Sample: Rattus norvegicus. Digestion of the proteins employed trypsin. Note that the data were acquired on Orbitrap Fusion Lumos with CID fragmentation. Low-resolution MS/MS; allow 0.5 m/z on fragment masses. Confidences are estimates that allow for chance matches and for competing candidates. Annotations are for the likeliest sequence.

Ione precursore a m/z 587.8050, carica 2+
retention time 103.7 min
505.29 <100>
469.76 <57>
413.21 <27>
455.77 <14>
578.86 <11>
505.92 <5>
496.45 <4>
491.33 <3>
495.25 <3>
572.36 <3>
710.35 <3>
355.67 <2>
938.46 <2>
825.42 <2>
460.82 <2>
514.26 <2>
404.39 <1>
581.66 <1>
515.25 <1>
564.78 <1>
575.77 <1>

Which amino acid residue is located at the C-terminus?
Phenylalanine, F.

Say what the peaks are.
| m/z | ion |
|---|---|
| 355.67 | b4++ |
| 413.21 | b5++ |
| 469.76 | b6++ |
| 495.25 | b2 |
| 505.29 | b7++ |
| 578.86 | precursor-H2O++ |
| 710.35 | b4 |
| 825.42 | b5 |
| 938.46 | b6 |

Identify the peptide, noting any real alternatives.
[TMT6plex]-QHSQDLAF (prob. 0.98)

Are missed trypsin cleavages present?
Zero.

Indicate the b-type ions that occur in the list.
b2, b4, b5, b6 and b7.

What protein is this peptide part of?
Fatty acid synthase (Fasn, P12785), residues 443 to 450.

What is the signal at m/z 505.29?
The ion at m/z 505.29 is b7++, corresponding to the first 7 residues (QHSQDLA), charge 2+.